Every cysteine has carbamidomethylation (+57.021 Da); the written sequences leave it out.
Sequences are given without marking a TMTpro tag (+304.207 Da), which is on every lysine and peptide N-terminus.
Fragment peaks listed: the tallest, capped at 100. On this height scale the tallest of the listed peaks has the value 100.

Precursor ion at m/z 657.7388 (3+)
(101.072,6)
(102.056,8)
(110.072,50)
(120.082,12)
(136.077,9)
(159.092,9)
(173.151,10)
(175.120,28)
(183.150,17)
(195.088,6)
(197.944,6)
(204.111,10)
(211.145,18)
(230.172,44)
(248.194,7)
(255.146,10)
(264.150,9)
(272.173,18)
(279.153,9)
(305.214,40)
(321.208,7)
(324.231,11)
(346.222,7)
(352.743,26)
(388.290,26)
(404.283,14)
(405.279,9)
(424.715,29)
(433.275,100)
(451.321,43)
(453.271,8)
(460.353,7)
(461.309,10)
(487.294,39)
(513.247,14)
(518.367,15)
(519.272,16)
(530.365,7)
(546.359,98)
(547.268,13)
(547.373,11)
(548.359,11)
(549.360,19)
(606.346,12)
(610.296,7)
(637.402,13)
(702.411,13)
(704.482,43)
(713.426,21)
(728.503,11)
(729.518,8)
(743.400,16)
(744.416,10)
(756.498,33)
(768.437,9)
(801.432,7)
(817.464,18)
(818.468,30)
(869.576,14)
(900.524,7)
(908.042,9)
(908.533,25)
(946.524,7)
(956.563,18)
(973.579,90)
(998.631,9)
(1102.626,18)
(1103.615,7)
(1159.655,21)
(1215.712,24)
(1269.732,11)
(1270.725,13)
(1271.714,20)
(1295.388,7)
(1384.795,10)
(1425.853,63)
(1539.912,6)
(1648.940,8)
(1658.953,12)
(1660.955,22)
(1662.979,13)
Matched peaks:
  175.120 y1 +R
  272.173 y2 +P
  704.482 y3 +K
  352.743 y3(2+)
  973.579 y6 +PGD
  487.294 y6(2+)
  1102.626 y7 +E
  1215.712 y8 +L
  1425.853 y10 +PI
  713.426 y10(2+)
  433.275 b1 +Q
  546.359 b2 +L
  756.498 b4 +PI
  869.576 b5 +L
  998.631 b6 +E
  255.146 y2-NH3
  956.563 y6-NH3
  405.279 a1
  518.367 a2
  728.503 a4
  183.150 internal LP-CO
  211.145 internal LP
  324.231 internal LPI
  453.271 internal PILE
  530.365 internal KP
  702.411 internal PGDK
  101.072 Imm-Q
  102.056 Imm-E
  305.214 intact tag
Top hit: QLPILEPGDKPR - 99%
Modifications: only the fixed ones; Precursor error: +6.9 ppm; Explained intensity: 53%; Backbone bonds with an ion: 8 of 11; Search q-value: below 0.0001; Neutral mass: 1970.195 Da

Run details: Sample organism: Mus musculus. The peptides result from digestion with trypsin. Spectrometer: Orbitrap Fusion Lumos.